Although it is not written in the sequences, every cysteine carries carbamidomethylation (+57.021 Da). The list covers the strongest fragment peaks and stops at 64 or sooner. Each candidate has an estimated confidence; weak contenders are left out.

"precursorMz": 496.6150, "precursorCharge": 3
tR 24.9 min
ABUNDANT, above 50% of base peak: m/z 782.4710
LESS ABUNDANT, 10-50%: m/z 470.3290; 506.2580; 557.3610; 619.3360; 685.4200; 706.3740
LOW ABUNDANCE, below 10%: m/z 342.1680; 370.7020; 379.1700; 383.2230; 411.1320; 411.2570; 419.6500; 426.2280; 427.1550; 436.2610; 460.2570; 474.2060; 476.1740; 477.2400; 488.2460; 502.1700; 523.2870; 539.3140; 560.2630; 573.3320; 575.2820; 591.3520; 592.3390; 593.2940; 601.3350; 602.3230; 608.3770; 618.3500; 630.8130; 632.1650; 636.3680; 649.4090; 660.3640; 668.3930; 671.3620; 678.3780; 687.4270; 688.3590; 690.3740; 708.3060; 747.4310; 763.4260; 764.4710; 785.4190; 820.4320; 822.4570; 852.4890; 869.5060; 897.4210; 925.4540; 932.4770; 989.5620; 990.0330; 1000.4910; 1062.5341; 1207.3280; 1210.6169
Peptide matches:
  KTFEISPQSPIIK - near certain
Molecular formula: C69H114N16O20 | Calculated mass: 1486.8395 Da | Mass error: -11.0 ppm | Source protein: Histidine kinase/HSP90-like ATPase domain-containing protein (PDIGIT_LOCUS8746, A0A9W4XS87) | Protein positions: 605-617
Peak assignments: 470.3290: y4, 557.3610: y5, 685.4200: y6, 782.4710: y7, 869.5060: y8, 506.2580: b4, 619.3360: b5, 706.3740: b6, 671.3620: b12++, 668.3930: y6-NH3, 764.4710: y7-H2O, 383.2230: y7-NH3++, 488.2460: b4-H2O, 601.3350: b5-H2O, 602.3230: b5-NH3, 688.3590: b6-H2O, 785.4190: b7-H2O, 1000.4910: b9-H2O, 678.3780: a6, 411.2570: int. SPII, 426.2280: int. ISPQ, 523.2870: int. PQSPI, 636.3680: int. PQSPII

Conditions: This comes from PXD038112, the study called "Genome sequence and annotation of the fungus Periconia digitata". The sample under study is from Periconia digitata. Protease: trypsin. The data come from timsTOF Pro.